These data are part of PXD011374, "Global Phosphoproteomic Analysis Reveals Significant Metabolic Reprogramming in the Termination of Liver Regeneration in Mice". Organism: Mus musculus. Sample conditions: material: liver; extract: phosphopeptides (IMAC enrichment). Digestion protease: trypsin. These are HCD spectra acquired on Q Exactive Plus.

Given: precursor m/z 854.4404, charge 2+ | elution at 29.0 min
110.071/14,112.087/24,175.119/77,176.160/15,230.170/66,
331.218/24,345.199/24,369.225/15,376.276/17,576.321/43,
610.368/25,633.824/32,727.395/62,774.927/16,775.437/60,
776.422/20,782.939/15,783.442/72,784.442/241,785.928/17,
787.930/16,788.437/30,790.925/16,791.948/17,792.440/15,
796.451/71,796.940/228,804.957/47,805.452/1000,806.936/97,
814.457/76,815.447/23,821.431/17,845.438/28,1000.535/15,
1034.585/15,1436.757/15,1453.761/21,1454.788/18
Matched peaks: 175.119: y1, 331.218: b1, 576.321: b4, 1000.535: b8, 610.368: y6-H3PO4, 1034.585: y10-H3PO4, 805.452: parent-H3PO4 2+, 845.438: parent-H2O 2+, 112.087: imm. R-NH3, 230.170: whole tag
Peptide candidates:
1) (+229.16)-TSGTPGNRPGS(+79.97)VIR - strong
Modified residues: a TMT 6/10/11-plex tag on the N-terminus and phosphorylation on S11
Molecular formula: C65[13C]4H120N22[15N]O25P
Share of listed intensity explained: 50%
Cleavages seen: 4 of 13
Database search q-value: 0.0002
From protein: C-Jun-amino-terminal kinase-interacting protein 4 (Spag9, Q58A65)
Residues: 1178-1191
Taxon: Mus musculus